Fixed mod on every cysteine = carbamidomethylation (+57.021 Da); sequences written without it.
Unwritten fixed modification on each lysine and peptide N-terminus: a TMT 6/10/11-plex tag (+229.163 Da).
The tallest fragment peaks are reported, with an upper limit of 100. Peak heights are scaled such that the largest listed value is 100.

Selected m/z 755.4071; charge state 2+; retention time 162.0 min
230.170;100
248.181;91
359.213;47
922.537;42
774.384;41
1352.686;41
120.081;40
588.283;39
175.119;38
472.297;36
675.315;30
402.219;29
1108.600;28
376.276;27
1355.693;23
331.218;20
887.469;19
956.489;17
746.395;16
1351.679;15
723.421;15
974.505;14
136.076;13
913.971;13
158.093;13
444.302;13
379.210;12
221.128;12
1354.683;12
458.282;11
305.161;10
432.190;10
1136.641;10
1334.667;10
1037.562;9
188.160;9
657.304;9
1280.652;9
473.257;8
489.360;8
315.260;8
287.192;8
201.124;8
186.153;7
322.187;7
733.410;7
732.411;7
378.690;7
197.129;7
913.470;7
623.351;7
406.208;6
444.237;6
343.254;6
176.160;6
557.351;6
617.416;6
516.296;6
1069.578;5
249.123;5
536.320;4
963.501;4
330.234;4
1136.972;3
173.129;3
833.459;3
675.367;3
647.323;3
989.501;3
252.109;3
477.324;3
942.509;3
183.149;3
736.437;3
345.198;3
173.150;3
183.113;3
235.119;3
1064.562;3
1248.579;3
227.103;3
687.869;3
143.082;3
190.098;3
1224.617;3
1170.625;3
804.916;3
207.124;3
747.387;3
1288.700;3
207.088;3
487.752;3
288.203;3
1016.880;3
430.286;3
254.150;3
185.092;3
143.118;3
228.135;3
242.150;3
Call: GDADSVLSLTFR, probability 99%
Formula: C63[13C]4H109N16[15N]O22
Identified fragments: 120.081: immonium F, 158.093: y1-NH3, 175.119: y1, 230.170: whole tag, 287.192: b1, 305.161: y2-NH3, 322.187: y2, 402.219: b2, 406.208: y3-NH3, 473.257: b3, 536.320: y4, 588.283: b4, 623.351: y5, 647.323: a5, 657.304: b5-H2O, 675.315: b5, 736.437: y6, 774.384: b6, 887.469: b7, 922.537: y8, 956.489: b8-H2O, 974.505: b8, 1037.562: y9, 1069.578: b9-H2O, 1108.600: y10, 1170.625: b10-H2O

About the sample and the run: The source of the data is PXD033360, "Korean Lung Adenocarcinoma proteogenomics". The sample was taken from Homo sapiens. Experimental condition: material: lung tissue; clinical group: never-smoker lung adenocarcinoma without EGFR or ALK alteration; extract: tryptic peptides, high-pH reversed-phase fraction, global proteome; fraction: 18. Proteolysis was carried out with trypsin. Data were collected with HCD fragmentation on Q Exactive.